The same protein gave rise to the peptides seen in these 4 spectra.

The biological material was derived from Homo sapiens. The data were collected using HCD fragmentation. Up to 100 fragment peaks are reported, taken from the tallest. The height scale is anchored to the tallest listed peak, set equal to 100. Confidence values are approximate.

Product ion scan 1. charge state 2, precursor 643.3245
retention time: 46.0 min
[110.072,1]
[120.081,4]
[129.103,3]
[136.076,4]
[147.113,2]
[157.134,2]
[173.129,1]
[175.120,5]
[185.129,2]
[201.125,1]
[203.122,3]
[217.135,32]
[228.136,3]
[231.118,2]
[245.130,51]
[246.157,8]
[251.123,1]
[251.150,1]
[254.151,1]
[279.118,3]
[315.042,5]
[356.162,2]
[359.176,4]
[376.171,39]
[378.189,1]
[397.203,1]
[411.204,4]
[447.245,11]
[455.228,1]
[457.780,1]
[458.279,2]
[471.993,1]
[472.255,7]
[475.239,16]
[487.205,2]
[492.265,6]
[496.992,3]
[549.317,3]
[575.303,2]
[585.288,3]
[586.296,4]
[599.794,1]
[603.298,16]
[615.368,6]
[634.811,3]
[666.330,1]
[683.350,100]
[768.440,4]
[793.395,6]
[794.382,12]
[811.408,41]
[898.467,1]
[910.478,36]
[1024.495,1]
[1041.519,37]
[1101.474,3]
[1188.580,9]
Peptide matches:
1. PFMVQPNPEAR | near certain
Ions assigned: 683.350 -> y6; 245.130 -> b2; 811.408 -> y7; 376.171 -> b3; 1041.519 -> y9; 910.478 -> y8; 217.135 -> a2; 603.298 -> b5; 475.239 -> b4; 794.382 -> y7-NH3; 447.245 -> a4; 1188.580 -> y10; 246.157 -> y2; 472.255 -> y4; 793.395 -> y7-H2O; 175.120 -> y1; 586.296 -> y5; 359.176 -> int MVQ; 120.081 -> imm F; 203.122 -> int MV-CO; 279.118 -> int FM; 634.811 -> p-NH3(2+); 585.288 -> b5-H2O; 228.136 -> int VQ; 575.303 -> a5; 231.118 -> int MV; 397.203 -> y7-H2O(2+); 666.330 -> y6-NH3; 251.123 -> int FM-CO; 1024.495 -> y9-NH3; 455.228 -> y4-NH3

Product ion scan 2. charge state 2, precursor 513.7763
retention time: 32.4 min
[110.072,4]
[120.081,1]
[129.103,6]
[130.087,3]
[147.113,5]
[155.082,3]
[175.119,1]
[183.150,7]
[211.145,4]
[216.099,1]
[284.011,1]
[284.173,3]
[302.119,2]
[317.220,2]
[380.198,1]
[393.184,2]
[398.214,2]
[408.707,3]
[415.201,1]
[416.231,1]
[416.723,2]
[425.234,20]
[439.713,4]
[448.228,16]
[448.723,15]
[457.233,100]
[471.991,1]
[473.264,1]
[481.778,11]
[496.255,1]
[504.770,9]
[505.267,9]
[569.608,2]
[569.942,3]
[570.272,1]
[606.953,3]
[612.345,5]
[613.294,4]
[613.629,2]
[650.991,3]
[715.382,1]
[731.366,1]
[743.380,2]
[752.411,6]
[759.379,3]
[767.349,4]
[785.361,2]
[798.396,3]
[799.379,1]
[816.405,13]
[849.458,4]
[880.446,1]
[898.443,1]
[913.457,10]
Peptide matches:
1. IPGM(ox)TLNHK | near certain
Ions assigned: 457.233 -> y8(2+); 425.234 -> y8-CH4SO(2+); 448.228 -> y8-H2O(2+); 448.723 -> y8-NH3(2+); 816.405 -> y7; 481.778 -> p-CH4SO(2+); 913.457 -> y8; 505.267 -> p-NH3(2+); 504.770 -> p-H2O(2+); 183.150 -> a2; 129.103 -> y1-H2O; 752.411 -> y7-CH4SO; 147.113 -> y1; 612.345 -> y5; 849.458 -> y8-CH4SO; 211.145 -> b2; 110.072 -> imm H; 284.173 -> y2; 155.082 -> int PG; 408.707 -> y7(2+); 759.379 -> y6; 130.087 -> y1-NH3; 798.396 -> y7-H2O; 743.380 -> b7; 302.119 -> int PGM(ox); 398.214 -> y3; 799.379 -> y7-NH3; 415.201 -> b4; 715.382 -> a7; 880.446 -> b8; 380.198 -> y6(2+)

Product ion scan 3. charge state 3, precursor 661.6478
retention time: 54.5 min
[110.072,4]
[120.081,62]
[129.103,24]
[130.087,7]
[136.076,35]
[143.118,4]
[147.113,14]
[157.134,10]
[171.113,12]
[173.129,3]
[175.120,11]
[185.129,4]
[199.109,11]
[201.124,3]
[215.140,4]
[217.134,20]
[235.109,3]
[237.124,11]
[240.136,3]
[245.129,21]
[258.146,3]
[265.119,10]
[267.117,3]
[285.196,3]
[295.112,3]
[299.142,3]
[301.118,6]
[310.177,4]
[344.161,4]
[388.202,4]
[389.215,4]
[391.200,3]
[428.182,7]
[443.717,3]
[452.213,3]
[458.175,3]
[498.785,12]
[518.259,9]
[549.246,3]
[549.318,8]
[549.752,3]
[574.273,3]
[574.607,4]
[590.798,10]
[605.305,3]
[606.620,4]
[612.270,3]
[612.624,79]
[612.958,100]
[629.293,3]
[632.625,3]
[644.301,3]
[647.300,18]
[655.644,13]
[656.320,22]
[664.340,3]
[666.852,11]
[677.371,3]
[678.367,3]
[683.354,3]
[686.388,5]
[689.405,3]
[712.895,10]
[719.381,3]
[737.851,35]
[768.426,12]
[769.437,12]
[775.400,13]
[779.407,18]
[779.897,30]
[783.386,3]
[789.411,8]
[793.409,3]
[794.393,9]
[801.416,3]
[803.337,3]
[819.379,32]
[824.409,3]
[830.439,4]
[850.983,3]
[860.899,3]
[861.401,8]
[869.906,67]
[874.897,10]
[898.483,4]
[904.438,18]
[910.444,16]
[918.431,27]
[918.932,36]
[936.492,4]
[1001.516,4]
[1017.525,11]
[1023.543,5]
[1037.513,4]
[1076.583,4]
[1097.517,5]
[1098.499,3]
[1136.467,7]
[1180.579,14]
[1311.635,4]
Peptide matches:
1. FPTYYMYLEKEENQK | near certain
Ions assigned: 612.958 -> y14(3+)+i; 612.624 -> y14(3+); 869.906 -> y13(2+); 120.081 -> imm F; 918.932 -> y14(2+)+i; 136.076 -> imm Y; 737.851 -> y11(2+); 819.379 -> y12(2+); 918.431 -> y14(2+); 129.103 -> y1-H2O; 656.320 -> y10(2+); 245.129 -> b2; 217.134 -> a2; 647.300 -> y5; 904.438 -> y7; 147.113 -> y1; 1180.579 -> y9; 655.644 -> p-H2O(3+); 775.400 -> y6; 171.113 -> int PT-CO; 199.109 -> int PT; 1017.525 -> y8; 237.124 -> int TY-CO; 265.119 -> int TY; 590.798 -> y9(2+); 518.259 -> y4; 861.401 -> y13-NH3(2+); 130.087 -> y1-NH3; 428.182 -> int TYY; 389.215 -> y3; 1311.635 -> y10; 388.202 -> y6(2+); 458.175 -> int YYM; 860.899 -> y13-H2O(2+); 258.146 -> y2-NH3; 267.117 -> int YM-CO; 295.112 -> int YM; 443.717 -> y7-H2O(2+); 629.293 -> y5-H2O

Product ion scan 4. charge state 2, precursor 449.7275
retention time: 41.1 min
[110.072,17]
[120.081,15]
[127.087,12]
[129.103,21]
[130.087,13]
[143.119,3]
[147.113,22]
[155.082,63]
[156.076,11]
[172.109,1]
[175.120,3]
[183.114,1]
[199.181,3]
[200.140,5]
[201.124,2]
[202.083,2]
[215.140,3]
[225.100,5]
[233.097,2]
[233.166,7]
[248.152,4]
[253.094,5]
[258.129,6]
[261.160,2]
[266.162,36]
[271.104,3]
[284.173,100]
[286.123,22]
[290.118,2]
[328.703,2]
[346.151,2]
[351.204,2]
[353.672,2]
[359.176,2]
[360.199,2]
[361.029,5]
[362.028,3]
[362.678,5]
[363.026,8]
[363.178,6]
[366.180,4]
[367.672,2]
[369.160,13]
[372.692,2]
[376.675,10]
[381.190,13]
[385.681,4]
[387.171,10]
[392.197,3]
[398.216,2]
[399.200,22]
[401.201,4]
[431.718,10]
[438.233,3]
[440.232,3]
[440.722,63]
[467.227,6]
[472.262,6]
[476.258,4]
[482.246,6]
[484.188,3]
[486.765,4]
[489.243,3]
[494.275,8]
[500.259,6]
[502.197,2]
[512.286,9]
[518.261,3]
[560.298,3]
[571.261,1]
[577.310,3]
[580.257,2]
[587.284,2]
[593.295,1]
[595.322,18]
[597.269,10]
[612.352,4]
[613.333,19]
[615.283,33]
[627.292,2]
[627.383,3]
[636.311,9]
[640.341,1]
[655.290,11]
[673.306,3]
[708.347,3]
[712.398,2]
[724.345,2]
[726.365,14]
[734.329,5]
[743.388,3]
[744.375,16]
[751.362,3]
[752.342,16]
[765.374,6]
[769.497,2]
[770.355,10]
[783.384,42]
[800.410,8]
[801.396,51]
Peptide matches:
1. PGMTLN(deam)HK | near certain
Ions assigned: 284.173 -> y2; 440.722 -> p-H2O(2+); 155.082 -> b2; 801.396 -> y7; 783.384 -> y7-H2O; 266.162 -> y2-H2O; 615.283 -> b6; 399.200 -> y3; 147.113 -> y1; 286.123 -> b3; 129.103 -> y1-H2O; 613.333 -> y5; 595.322 -> y5-H2O; 110.072 -> imm H; 752.342 -> b7; 744.375 -> y6; 726.365 -> y6-H2O; 130.087 -> y1-NH3; 381.190 -> y3-H2O; 369.160 -> b4-H2O; 127.087 -> a2; 387.171 -> b4; 376.675 -> b7(2+); 597.269 -> b6-H2O; 512.286 -> y4; 494.275 -> y4-H2O; 467.227 -> int TLN(deam)H; 482.246 -> b5-H2O; 500.259 -> b5; 258.129 -> a3; 472.262 -> a5; 734.329 -> b7-H2O; 225.100 -> int N(deam)H-CO; 253.094 -> int N(deam)H; 366.180 -> int LN(deam)H; 401.201 -> y7(2+); 215.140 -> int TL; 392.197 -> y7-H2O(2+); 359.176 -> a4; 724.345 -> a7; 372.692 -> y6(2+); 233.097 -> int MT; 587.284 -> a6; 290.118 -> int GMT; 367.672 -> b7-H2O(2+)

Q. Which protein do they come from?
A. Tubby-related protein 3 (TULP3, O75386).

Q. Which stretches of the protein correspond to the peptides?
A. PFMVQPNPEAR (46-56), FPTYYMYLEKEENQK (218-232), IPGMTLNHK (325-333), PGMTLNHK (326-333).

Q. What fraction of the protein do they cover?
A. They cover 8% of the protein, 35 of its 442 residues.